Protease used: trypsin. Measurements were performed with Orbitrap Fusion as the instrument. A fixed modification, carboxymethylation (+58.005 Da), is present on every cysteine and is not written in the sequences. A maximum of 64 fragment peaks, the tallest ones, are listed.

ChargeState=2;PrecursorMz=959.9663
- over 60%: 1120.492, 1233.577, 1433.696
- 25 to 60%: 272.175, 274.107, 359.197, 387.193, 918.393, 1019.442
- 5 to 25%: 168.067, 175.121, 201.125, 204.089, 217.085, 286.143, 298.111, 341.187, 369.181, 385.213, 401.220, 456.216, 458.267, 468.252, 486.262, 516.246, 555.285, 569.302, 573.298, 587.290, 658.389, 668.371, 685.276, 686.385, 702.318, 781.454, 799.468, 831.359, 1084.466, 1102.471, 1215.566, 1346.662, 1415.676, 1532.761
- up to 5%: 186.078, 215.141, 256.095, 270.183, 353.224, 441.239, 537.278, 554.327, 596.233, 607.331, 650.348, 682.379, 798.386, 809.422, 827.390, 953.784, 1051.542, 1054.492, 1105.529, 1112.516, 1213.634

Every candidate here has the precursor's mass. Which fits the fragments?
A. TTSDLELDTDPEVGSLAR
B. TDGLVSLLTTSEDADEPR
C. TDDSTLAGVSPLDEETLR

B - TDGLVSLLTTSEDADEPR. b and y ions matched to peaks: 1 for A, 20 for B and 2 for C.

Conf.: firm
Annotated peaks: 175.12 y_1 | 201.13 internal SL | 215.14 internal LT | 217.09 b_2 | 256.10 b_3-H2O | 270.18 internal GLV | 272.18 y_2 | 274.11 b_3 | 286.14 internal DGL | 359.20 a_4 | 369.18 b_4-H2O | 385.21 internal DGLV | 387.19 b_4 | 401.22 y_3 | 458.27 a_5 | 468.25 b_5-H2O | 486.26 b_5 | 516.25 y_4 | 555.29 b_6-H2O | 573.30 b_6 | 587.29 y_5 | 658.39 a_7 | 668.37 b_7-H2O | 686.39 b_7 | 702.32 y_6 | 781.45 b_8-H2O | 799.47 b_8 | 831.36 y_7 | 918.39 y_8 | 1019.44 y_9 | 1102.47 y_10-H2O | 1120.49 y_10 | 1215.57 y_11-H2O | 1233.58 y_11 | 1346.66 y_12 | 1415.68 y_13-H2O | 1433.70 y_13 | 1532.76 y_14